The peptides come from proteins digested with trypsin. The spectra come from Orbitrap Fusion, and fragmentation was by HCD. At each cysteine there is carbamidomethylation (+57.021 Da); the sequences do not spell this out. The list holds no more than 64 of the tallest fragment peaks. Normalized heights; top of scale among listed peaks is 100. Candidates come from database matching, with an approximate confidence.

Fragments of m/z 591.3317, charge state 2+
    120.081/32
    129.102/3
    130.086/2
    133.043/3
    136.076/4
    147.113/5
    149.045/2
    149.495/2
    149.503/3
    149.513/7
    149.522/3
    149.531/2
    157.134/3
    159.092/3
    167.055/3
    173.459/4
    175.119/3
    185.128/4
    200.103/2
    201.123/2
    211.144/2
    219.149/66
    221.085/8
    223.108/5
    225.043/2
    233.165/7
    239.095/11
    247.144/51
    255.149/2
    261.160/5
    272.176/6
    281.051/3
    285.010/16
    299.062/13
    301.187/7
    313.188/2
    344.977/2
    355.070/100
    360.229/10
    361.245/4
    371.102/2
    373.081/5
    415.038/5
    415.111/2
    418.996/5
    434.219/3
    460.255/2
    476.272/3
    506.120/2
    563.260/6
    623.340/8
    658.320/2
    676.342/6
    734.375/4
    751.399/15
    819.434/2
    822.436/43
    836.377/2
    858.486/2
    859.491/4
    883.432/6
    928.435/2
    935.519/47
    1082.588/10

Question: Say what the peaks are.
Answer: 219.149 (a2), 247.144 (b2), 935.519 (y8), 822.436 (y7), 120.081 (immonium F), 751.399 (y6), 360.229 (b3), 1082.588 (y9), 623.340 (y5), 233.165 (internal FL-28), 261.160 (internal FL), 147.113 (y1), 361.245 (y3), 734.375 (y6-17), 185.128 (internal LA), 476.272 (y4), 157.134 (internal LA-28), 129.102 (y1-18), 130.086 (y1-17), 313.188 (internal LAQ), 200.103 (internal AQ), 460.255 (internal FLAQ)

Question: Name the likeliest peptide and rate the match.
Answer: VFLAQFDTIK (99%)